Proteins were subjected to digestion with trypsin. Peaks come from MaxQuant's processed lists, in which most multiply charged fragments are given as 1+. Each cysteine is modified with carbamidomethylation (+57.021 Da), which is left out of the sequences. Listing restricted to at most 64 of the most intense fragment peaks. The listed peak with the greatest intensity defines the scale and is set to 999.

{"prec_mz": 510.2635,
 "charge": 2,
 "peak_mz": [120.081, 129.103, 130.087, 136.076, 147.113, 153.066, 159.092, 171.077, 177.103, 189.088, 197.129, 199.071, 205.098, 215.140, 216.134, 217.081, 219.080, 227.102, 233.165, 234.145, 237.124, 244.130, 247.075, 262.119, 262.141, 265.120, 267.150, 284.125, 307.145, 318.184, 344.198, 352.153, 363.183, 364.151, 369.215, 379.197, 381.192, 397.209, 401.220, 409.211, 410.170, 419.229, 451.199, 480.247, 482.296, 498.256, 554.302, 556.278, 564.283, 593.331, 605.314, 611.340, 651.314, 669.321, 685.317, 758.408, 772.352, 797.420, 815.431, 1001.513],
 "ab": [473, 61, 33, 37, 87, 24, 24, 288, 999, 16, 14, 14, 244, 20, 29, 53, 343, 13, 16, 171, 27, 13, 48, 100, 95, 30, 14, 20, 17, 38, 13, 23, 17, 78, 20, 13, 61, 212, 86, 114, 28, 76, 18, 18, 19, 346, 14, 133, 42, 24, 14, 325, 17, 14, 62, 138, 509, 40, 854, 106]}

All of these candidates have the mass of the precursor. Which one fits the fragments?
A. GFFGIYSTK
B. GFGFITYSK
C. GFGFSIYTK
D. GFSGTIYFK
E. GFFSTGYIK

Chosen: B (GFGFITYSK).

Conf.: 99%
Fragment matches:
177.103 a2
815.431 y7
120.081 imm. F
498.256 y4
611.340 y5
205.098 b2
397.209 y3
234.145 y2
758.408 y6
262.119 b3
147.113 y1
419.229 GFIT internal
129.103 y1-H2O
797.420 y7-H2O
318.184 GFI internal
136.076 imm. Y
130.087 y1-NH3
265.120 TY internal
216.134 y2-H2O
237.124 TY-CO internal
593.331 y5-H2O
352.153 TYS internal
215.140 IT internal
480.247 y4-H2O
605.314 b6-H2O
197.129 IT-H2O internal
379.197 y3-H2O